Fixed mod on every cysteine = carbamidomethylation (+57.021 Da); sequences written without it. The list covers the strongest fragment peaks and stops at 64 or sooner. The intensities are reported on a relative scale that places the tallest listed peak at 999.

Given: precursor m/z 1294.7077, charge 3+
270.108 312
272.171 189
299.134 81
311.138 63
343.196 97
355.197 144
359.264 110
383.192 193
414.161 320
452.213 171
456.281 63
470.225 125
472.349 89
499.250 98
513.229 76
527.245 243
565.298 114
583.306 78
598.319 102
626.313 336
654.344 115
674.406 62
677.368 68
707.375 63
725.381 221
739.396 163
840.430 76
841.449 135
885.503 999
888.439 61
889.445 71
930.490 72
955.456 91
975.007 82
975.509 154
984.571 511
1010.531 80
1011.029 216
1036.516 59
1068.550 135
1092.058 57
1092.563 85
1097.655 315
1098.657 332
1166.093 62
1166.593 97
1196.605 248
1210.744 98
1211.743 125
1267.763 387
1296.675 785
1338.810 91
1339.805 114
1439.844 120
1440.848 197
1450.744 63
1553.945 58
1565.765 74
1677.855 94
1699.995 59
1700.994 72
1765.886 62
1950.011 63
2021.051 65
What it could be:
- VENLYAQHIQVPGDISIAAYFITAGLIVPNSDIVIK: confident
Chemical formula: C180H285N43O52
Matched intensity: 67%
Protein match: 3-phosphoshikimate 1-carboxyvinyltransferase (aroA, A3DGD9)
Position in protein: 217-252
Neutral mass: 3881.101 Da
Matched peaks:
270.108 312 internal PGD
272.171 189 ?
299.134 81 internal PNS
311.138 63 ?
343.196 97 internal SIAA
355.197 144 ?
359.264 110 y3
383.192 193 internal PGDI
414.161 320 internal PNSD
452.213 171 ?
456.281 63 ?
470.225 125 internal PGDIS
472.349 89 y4
499.250 98 ?
513.229 76 ?
527.245 243 internal PNSDI
565.298 114 ?
583.306 78 internal PGDISI
598.319 102 ?
626.313 336 internal PNSDIV
654.344 115 ?
674.406 62 y6
677.368 68 ?
707.375 63 ?
725.381 221 b13++
739.396 163 ?
840.430 76 ?
841.449 135 ?
885.503 999 y8
888.439 61 ?
889.445 71 ?
930.490 72 b17-H2O++
955.456 91 b8
975.007 82 b18++
975.509 154 b18++ 13C
984.571 511 y9
1010.531 80 b19++
1011.029 216 ?
1036.516 59 ?
1068.550 135 b9
1092.058 57 b20++
1092.563 85 b20++ 13C
1097.655 315 y10
1098.657 332 y10 13C
1166.093 62 ?
1166.593 97 ?
1196.605 248 b10
1210.744 98 y11
1211.743 125 y11 13C
1267.763 387 y12
1296.675 785 ?
1338.810 91 y13
1339.805 114 y13 13C
1439.844 120 y14
1440.848 197 y14 13C
1450.744 63 ?
1553.945 58 ?
1565.765 74 ?
1677.855 94 b15
1699.995 59 y16
1700.994 72 y16 13C
1765.886 62 ?
1950.011 63 ?
2021.051 65 ?

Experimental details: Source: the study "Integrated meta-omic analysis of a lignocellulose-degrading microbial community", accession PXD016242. Experimental condition: organism: SEM1b microbial consortium (Ruminiclostridium thermocellum, Coprothermobacter proteolyticus, Methanothermobacter thermautotrophicus and others); material: cells from culture; medium: spruce cellulose medium; time: 18 h. Proteins were cut into peptides with trypsin. Fragment spectra were generated by HCD and measured on Q Exactive.